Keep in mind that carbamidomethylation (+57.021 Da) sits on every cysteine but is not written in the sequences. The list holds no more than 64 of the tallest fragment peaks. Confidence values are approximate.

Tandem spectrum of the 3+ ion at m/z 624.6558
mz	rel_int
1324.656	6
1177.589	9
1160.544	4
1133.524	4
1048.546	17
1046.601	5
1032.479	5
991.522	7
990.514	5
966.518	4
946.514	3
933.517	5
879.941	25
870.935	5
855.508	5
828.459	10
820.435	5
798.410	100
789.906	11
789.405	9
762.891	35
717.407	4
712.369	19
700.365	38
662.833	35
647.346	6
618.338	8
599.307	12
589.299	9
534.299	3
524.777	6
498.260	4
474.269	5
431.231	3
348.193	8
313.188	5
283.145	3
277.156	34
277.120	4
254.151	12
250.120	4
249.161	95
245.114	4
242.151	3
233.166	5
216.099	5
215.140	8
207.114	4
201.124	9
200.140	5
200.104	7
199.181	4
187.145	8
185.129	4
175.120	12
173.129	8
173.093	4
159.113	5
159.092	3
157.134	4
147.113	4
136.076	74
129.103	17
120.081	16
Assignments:
| m/z | ion |
|---|---|
| 175.120 | y1 |
| 474.269 | y4 |
| 700.365 | y6 |
| 828.459 | y7 |
| 991.522 | y8 |
| 1048.546 | y9 |
| 524.777 | y9^2+ |
| 1177.589 | y10 |
| 589.299 | y10^2+ |
| 1324.656 | y11 |
| 662.833 | y11^2+ |
| 712.369 | y12^2+ |
| 762.891 | y13^2+ |
| 798.410 | y14^2+ |
| 879.941 | y15^2+ |
| 277.156 | b2 |
| 348.193 | b3 |
| 789.405 | y14-H2O^2+ |
| 870.935 | y15-H2O^2+ |
| 431.231 | b4-H2O |
| 249.161 | a2 |
| 173.093 | int(AT) |
| 173.129 | int(TV-CO) |
| 201.124 | int(TV) |
| 277.120 | int(FE) |
| 120.081 | F immonium |
| 136.076 | Y immonium |
| 789.906 | y14-H2O^2+ iso1 |
Best match: LYATVFEGYKPEGLER
Confidence: firm, 99%
Formula: C87H130N20O26
Calculated monoisotopic mass: 1870.9465 Da
Intensity explained: 76%
Neutral mass: 1870.946 Da
Residues the ladder does not order: P11-E12, G13-E15

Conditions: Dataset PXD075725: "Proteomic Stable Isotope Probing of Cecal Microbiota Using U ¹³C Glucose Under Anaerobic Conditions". Recorded for this sample: organism: mouse cecal microbiota; treatment: 100% U-13C glucose labelling; medium: deoxygenated M9 medium with 0.3 g/L sodium thioglycolate; setting: anaerobic incubation. Cleaved with trypsin. Fragmentation by HCD; spectra measured on Orbitrap Fusion Lumos.